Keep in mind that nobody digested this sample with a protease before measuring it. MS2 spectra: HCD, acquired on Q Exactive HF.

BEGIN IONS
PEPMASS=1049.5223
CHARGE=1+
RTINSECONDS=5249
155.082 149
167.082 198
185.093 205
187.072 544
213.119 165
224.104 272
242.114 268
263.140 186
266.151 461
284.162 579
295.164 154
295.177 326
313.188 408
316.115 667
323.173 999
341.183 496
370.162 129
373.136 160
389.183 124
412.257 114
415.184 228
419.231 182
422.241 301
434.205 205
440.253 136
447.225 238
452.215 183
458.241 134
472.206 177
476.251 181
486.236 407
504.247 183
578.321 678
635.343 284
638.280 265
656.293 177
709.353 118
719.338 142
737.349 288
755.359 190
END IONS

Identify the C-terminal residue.
Leucine or isoleucine, i.e. L/I.

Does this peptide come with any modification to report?
No, there is none to report.

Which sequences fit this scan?
GEEVGPSVYL
Conf.: confident, 99%

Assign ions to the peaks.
{"187.072": "b2", "224.104": "internal-GPS-H2O", "242.114": "internal-GPS", "266.151": "internal-PSV-H2O", "284.162": "internal-PSV", "295.164": "y2", "316.115": "b3", "341.183": "internal-VGPS", "415.184": "b4", "447.225": "internal-PSVY", "472.206": "b5", "578.321": "y5", "635.343": "y6", "638.280": "b7-H2O", "656.293": "b7", "737.349": "b8-H2O", "755.359": "b8"}